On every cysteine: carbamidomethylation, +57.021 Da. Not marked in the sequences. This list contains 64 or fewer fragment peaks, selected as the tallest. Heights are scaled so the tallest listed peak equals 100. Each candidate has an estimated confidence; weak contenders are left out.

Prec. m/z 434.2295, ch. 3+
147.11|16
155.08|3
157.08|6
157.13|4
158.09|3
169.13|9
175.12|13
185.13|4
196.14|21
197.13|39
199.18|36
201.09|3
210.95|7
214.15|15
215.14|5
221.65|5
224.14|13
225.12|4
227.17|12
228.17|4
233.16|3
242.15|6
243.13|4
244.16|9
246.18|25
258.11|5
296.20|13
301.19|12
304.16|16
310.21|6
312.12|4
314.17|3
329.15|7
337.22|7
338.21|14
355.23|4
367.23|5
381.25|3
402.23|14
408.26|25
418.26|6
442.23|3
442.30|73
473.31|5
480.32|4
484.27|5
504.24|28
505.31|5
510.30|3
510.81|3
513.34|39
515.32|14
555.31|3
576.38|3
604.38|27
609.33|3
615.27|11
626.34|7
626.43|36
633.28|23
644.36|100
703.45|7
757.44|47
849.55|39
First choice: LLQEALEAEER
Certainty: firm
Not ruled out: -
Modified residues: none; Chemical formula: C55H93N15O21; Precursor mass error: -0.3 ppm; Explained intensity: 19%; Cleavages seen: 8 of 10; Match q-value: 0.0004; Order taken from the database: A8-E9
Assignments:
147.11|16 (n/a)
155.08|3 (n/a)
157.08|6 (n/a)
157.13|4 (n/a)
158.09|3 (y1-NH3)
169.13|9 (n/a)
175.12|13 (y1)
185.13|4 (n/a)
196.14|21 (n/a)
197.13|39 (n/a)
199.18|36 (a2)
201.09|3 (n/a)
210.95|7 (n/a)
214.15|15 (n/a)
215.14|5 (n/a)
221.65|5 (n/a)
224.14|13 (n/a)
225.12|4 (n/a)
227.17|12 (b2)
228.17|4 (n/a)
233.16|3 (n/a)
242.15|6 (n/a)
243.13|4 (n/a)
244.16|9 (n/a)
246.18|25 (n/a)
258.11|5 (n/a)
296.20|13 (n/a)
301.19|12 (n/a)
304.16|16 (y2)
310.21|6 (n/a)
312.12|4 (n/a)
314.17|3 (n/a)
329.15|7 (n/a)
337.22|7 (b3-H2O)
338.21|14 (b3-NH3)
355.23|4 (b3)
367.23|5 (n/a)
381.25|3 (n/a)
402.23|14 (n/a)
408.26|25 (n/a)
418.26|6 (n/a)
442.23|3 (n/a)
442.30|73 (n/a)
473.31|5 (n/a)
480.32|4 (n/a)
484.27|5 (b4)
504.24|28 (y4)
505.31|5 (n/a)
510.30|3 (n/a)
510.81|3 (n/a)
513.34|39 (n/a)
515.32|14 (n/a)
555.31|3 (b5)
576.38|3 (n/a)
604.38|27 (n/a)
609.33|3 (n/a)
615.27|11 (y5-H2O)
626.34|7 (n/a)
626.43|36 (n/a)
633.28|23 (y5)
644.36|100 (n/a)
703.45|7 (n/a)
757.44|47 (n/a)
849.55|39 (n/a)

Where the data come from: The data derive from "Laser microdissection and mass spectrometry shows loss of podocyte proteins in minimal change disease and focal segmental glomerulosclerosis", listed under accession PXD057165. The material is from Homo sapiens. The sample: material: kidney glomeruli (laser-microdissected, FFPE biopsy); clinical group: membranous nephropathy. The proteins underwent trypsin digestion. Source instrument: Q Exactive.